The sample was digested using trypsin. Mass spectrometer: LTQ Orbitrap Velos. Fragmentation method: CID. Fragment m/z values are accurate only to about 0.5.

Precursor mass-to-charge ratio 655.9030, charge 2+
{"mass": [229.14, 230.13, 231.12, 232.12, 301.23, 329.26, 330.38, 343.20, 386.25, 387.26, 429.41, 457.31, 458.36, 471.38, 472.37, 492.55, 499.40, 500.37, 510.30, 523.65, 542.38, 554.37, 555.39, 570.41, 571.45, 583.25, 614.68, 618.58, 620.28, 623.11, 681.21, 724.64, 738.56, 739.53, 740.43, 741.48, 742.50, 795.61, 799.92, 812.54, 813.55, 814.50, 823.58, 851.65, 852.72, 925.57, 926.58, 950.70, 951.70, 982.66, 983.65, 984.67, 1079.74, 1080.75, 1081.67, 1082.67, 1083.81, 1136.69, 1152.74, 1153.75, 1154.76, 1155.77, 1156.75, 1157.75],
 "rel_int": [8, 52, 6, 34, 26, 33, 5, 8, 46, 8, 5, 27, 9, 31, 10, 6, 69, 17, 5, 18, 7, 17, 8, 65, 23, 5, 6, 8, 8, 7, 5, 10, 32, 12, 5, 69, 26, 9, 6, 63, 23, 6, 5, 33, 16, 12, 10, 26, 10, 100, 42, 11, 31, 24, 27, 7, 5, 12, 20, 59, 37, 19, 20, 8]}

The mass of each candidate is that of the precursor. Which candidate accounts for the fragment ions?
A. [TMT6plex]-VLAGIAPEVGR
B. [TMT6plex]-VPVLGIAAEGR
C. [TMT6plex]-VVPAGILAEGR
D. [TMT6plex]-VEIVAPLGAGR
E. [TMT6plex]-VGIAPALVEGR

[TMT6plex]-VGIAPALVEGR, candidate E. Totals of matched b and y ions: 8 for A, 6 for B, 6 for C, 11 for D and 14 for E.

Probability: 99%
Peak identities: {"y2": 232.12, "a1": 301.23, "b1": 329.26, "y3-H2O": 343.20, "b2": 386.25, "b2 13C": 387.26, "a3": 471.38, "b3": 499.40, "b3 13C": 500.37, "a4": 542.38, "b4": 570.41, "b4 13C": 571.45, "b6": 738.56, "b6 13C": 739.53, "y7": 741.48, "y7 13C": 742.50, "y8": 812.54, "y8 13C": 813.55, "a7": 823.58, "b7": 851.65, "b7 13C": 852.72, "y9": 925.57, "b8": 950.70, "b8 13C": 951.70, "y10": 982.66, "y10 13C": 983.65, "b9": 1079.74, "b9 13C": 1080.75, "b10": 1136.69}